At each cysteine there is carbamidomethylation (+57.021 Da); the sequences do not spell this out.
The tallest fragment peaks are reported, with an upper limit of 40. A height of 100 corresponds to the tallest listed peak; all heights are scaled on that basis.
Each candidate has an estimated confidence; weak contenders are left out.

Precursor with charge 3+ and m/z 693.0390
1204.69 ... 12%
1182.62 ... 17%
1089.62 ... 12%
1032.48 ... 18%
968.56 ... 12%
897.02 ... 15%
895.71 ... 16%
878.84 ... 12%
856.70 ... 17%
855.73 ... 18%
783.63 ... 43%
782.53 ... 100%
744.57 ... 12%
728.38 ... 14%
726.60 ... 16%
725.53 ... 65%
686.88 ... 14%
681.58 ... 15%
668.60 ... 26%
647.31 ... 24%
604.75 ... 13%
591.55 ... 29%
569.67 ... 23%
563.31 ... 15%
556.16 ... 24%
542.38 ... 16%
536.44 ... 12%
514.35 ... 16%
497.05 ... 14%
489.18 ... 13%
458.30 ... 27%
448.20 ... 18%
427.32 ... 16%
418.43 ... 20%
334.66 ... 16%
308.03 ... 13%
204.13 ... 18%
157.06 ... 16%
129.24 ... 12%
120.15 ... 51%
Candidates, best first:
* GFCVGHVGPEAAIGGPIGLLR	0.90
PTMs: only the fixed ones; Mass error: +0.6 ppm; Share of listed intensity explained: 45%; Backbone bonds with an ion: 6 of 20; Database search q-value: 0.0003; Protein's organism: Methylorubrum extorquens; Precursor neutral mass: 2076.095 Da
Explained peaks: {"immonium F": 120.15, "y4": 458.30, "b11²⁺": 556.16, "y6": 668.60, "y7": 725.53, "y7+i": 726.60, "y8": 782.53, "y8+i": 783.63, "y9 or b19²⁺": 895.71, "b12": 1182.62}

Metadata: In terms of species, the sample is from Methylorubrum extorquens PA1. Sample details: strain: PA1; material: bacterial cells. Cleavage enzyme: trypsin. Spectra from Orbitrap Fusion, fragmentation method HCD. Low-resolution MS/MS; allow 0.5 m/z on fragment masses.